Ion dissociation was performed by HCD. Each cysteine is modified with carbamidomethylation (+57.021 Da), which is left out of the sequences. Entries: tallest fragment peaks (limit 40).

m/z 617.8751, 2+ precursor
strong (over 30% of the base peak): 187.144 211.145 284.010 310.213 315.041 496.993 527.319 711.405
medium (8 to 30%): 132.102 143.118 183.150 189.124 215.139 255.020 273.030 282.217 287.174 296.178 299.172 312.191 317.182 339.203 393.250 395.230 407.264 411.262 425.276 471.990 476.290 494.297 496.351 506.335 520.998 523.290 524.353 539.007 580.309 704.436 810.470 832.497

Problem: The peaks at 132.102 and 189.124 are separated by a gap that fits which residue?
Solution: Gap of 57.022 observed, consistent with residue mass 57.021 for glycine (G).

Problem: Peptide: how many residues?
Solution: Peptide length = 12 residues.

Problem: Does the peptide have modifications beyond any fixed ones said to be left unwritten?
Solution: The answer is no.

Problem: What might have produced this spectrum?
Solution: TLPLVPSPLQGL
Reliability: high, 99%

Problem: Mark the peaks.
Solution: y7+ at 711.405; y5+ at 527.319; internal PLV at 310.213; a2+ at 187.144; internal PLQ at 339.203; internal PSPLQ at 523.290; y2+ at 189.124; b4+ at 425.276; internal PSPL at 395.230; b2+ at 215.139; b3+ at 312.191; y3-H2O+ at 299.172; y3+ at 317.182; b5-H2O+ at 506.335; internal PLVPS at 494.297; y1+ at 132.102; internal PSPLQG at 580.309; y8+ at 810.470; b4-H2O+ at 407.264

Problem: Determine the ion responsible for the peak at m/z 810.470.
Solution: m/z 810.470 = y8+; the last 8 residues (VPSPLQGL), charge 1+.

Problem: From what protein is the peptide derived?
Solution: RNA polymerase II elongation factor ELL3 (ELL3, Q9HB65), residues 233 to 244.